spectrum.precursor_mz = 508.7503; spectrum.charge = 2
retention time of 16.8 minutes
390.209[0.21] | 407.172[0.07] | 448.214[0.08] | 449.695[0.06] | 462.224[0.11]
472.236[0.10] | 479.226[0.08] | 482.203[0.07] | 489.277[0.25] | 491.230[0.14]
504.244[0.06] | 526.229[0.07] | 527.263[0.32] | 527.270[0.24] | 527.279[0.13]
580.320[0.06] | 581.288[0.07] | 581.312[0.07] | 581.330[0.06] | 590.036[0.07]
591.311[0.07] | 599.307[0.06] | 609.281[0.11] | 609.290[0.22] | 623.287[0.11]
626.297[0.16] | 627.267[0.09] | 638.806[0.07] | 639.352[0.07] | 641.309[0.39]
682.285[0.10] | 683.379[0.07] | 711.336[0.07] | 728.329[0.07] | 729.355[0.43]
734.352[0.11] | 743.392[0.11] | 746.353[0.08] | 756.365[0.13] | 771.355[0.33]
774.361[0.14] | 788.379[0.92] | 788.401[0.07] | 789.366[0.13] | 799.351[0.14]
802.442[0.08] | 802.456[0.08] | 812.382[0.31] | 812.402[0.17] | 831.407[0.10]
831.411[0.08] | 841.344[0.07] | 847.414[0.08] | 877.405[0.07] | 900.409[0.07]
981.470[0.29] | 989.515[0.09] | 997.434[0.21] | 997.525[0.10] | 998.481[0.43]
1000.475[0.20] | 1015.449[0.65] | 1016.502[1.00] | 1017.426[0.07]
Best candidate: EVFNHTNR [almost certain]
Modifications: none | Chemical formula: C43H65N15O14 | Calculated mass: 1015.4835 Da | Precursor error: +2.5 ppm | Explained intensity: 21% | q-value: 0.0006 | Observed mass: 1015.486 Da | Order not shown by the fragments: E1-V2, N7-R8
Fragment assignments: 390.21 (y3) | 527.27 (y4) | 609.28 (b5-H2O) | 641.31 (y5) | 728.33 (b6) | 771.36 (y6-NH3) | 788.38 (y6)

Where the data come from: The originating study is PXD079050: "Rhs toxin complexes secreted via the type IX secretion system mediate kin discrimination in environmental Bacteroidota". The sample analysed here came from Chryseobacterium nematophagum. The sample: material: culture supernatant (secreted proteins); time: overnight culture; extract: TCA precipitation. Protease for the digest: trypsin. For these measurements the instrument was timsTOF HT.